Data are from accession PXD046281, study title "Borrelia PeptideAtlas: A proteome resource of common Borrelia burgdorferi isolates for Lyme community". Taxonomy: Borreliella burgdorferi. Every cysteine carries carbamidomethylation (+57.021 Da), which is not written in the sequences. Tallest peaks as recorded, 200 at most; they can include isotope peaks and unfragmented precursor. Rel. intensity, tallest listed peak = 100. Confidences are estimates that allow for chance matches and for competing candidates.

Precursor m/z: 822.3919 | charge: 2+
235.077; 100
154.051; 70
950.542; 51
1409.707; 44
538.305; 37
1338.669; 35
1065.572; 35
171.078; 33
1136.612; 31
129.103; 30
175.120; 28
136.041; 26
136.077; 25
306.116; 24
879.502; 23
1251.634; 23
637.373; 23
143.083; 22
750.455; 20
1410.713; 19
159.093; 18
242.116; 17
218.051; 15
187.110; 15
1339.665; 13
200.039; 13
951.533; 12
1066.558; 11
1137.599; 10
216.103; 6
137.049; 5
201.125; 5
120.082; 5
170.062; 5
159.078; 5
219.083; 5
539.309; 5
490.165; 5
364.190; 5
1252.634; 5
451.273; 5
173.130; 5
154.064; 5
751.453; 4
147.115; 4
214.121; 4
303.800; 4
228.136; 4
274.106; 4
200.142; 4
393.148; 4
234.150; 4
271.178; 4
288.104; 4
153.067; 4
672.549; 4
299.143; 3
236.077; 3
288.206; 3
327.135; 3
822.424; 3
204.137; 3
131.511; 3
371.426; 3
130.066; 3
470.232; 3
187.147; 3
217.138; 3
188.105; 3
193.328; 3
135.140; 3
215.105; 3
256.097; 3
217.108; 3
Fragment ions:
175.120	y1 +R
288.206	y2 +I
451.273	y3 +Y
538.305	y4 +S
637.373	y5 +V
750.455	y6 +L
879.502	y7 +E
950.542	y8 +A
1065.572	y9 +D
1136.612	y10 +A
1251.634	y11 +D
1338.669	y12 +S
1409.707	y13 +A
235.077	b2 +SM(+15.99)
306.116	b3 +A
393.148	b4 +S
271.178	y2-NH3
171.078	b2-CH4SO
242.116	b3-CH4SO
288.104	b3-H2O
490.165	b5-H2O
159.078	internal-AS
187.110	internal-VS
219.083	internal-M(+15.99)A
256.097	internal-ASD-H2O
274.106	internal-ASD
364.190	internal-SYI
136.077	imm Y
236.077	b2 iso1
539.309	y4 iso1
751.453	y6 iso1
951.533	y8 iso1
1066.558	y9 iso1
1137.599	y10 iso1
1252.634	y11 iso1
1339.665	y12 iso1
1410.713	y13 iso1
Putative peptide: SM(+15.99)ASDADAELVSYIR
Match probability: 0.99
Formula: C68H110N18O27S; Calculated mass: 1642.7509 Da; Bond coverage: 13 of 14; Order not shown by the fragments: S1-M2